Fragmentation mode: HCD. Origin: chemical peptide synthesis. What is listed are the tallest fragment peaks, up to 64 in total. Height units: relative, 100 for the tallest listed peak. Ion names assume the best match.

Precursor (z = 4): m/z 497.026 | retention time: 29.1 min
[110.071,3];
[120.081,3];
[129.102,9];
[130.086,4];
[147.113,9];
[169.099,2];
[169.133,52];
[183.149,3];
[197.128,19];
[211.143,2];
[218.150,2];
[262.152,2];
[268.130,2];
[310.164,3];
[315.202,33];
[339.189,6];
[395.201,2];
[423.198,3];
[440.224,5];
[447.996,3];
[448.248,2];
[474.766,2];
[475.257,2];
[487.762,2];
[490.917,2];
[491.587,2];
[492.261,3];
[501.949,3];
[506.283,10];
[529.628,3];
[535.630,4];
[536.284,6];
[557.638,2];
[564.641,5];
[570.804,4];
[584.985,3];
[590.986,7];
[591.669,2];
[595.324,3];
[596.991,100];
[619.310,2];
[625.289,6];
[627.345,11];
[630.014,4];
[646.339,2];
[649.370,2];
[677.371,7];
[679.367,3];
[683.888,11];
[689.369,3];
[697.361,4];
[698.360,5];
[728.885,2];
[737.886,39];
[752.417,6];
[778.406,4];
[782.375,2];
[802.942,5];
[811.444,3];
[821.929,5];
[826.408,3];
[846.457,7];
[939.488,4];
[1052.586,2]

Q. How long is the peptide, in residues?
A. The peptide is 18 residues long.

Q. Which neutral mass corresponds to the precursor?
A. The neutral mass is 1984.075 Da, from (m/z − 1.00728) × 4.

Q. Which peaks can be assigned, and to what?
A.
147.113: y1 +K
218.150: y2 +A
315.202: y3 +P
506.283: y9++
570.804: y10++ +E
627.345: y11++ +I
683.888: y12++ +L
752.417: y13++ +H
501.949: y13+++
802.942: y14++ +T
535.630: y14+++
846.457: y15++ +S
564.641: y15+++
596.991: y16+++ +P
447.996: y16++++
630.014: y17+++ +V
197.128: b2 +PV
310.164: b6++
557.638: b15+++
129.102: y1-H2O
130.086: y1-NH3
169.133: a2
423.198: internal-PSTH
536.284: internal-PSTHL
649.370: internal-PSTHLI
110.071: H immonium
448.248: y16++++ isotope

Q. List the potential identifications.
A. PVPSTHLIEVRPTQDPAK (0.99)